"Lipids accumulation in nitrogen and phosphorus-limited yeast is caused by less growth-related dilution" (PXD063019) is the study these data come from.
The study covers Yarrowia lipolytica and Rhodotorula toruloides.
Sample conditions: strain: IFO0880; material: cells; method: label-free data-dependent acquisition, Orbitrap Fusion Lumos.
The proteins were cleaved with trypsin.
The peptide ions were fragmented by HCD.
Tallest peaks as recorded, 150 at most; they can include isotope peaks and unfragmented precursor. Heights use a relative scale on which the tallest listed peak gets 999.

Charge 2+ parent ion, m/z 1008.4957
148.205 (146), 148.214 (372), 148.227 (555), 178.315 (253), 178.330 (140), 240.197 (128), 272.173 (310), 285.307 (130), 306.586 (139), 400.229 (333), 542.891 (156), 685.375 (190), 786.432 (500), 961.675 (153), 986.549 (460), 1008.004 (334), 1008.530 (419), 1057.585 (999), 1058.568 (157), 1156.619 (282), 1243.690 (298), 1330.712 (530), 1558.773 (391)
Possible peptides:
1. GTLDAC[+125.0477]SSVASITWVQPR: confident, 99%
Calculated mass: 2014.9782 Da
Matched intensity: 54%
Backbone bonds with an ion: 9 of 17
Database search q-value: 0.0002
Observed mass: 2014.977 Da
Marked peaks: y2 = 272.173, y3 = 400.229, y5 = 685.375, y6 = 786.432, y8 = 986.549, y9 = 1057.585, y11 = 1243.690, y12 = 1330.712, y13 = 1558.773